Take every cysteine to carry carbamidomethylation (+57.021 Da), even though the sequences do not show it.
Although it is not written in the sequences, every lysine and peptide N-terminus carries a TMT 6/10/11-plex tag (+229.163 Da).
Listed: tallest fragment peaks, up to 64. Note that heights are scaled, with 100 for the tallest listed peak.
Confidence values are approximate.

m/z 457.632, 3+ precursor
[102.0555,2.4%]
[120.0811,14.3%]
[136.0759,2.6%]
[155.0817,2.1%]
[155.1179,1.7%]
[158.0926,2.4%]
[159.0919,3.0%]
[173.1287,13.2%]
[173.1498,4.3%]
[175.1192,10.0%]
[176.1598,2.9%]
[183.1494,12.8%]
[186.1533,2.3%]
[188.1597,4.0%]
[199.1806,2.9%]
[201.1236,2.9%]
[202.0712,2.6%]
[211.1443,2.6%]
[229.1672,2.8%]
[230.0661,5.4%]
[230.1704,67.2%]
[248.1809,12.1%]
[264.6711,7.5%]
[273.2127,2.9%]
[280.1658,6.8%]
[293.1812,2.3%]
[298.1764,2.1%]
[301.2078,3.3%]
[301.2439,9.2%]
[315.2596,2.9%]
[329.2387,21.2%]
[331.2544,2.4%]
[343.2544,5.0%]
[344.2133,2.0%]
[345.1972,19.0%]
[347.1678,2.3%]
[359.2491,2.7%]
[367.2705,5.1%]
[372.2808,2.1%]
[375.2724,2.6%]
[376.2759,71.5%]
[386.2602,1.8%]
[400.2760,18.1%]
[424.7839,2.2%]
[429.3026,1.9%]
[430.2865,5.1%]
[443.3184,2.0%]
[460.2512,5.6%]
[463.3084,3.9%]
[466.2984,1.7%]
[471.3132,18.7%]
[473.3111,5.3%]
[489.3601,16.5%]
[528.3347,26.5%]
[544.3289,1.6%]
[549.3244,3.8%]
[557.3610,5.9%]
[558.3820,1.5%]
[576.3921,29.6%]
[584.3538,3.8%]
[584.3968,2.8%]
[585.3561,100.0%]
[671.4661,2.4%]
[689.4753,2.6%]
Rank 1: VAAGGPLSLK (99%)
PTMs: only the fixed ones
Chemical formula: C57[13C]8H113N13[15N]2O16
Monoisotopic mass: 1369.8699 Da
Bond coverage: 9 of 9
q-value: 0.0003
Neutral mass: 1369.874 Da
Order not fixed by the main ion series: none
Interpreted peaks: 155.0817 [internal-GP], 173.1287 [internal-LS-CO], 183.1494 [internal-PL-CO], 201.1236 [internal-LS], 211.1443 [internal-PL], 230.1704 [tag ion], 280.1658 [internal-PLS-H2O], 298.1764 [internal-PLS], 301.2439 [a1], 329.2387 [b1], 359.2491 [y1-NH3], 372.2808 [a2], 376.2759 [y1], 400.2760 [b2], 443.3184 [a3], 471.3132 [b3], 489.3601 [y2], 528.3347 [b4], 557.3610 [a5], 558.3820 [y3-H2O], 576.3921 [y3], 585.3561 [b5], 671.4661 [y4-H2O], 689.4753 [y4]

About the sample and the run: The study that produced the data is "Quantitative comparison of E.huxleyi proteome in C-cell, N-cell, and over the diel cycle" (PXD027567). Sample from Emiliania huxleyi. The sample was digested using trypsin. Instrument: Q Exactive HF; fragmentation: HCD.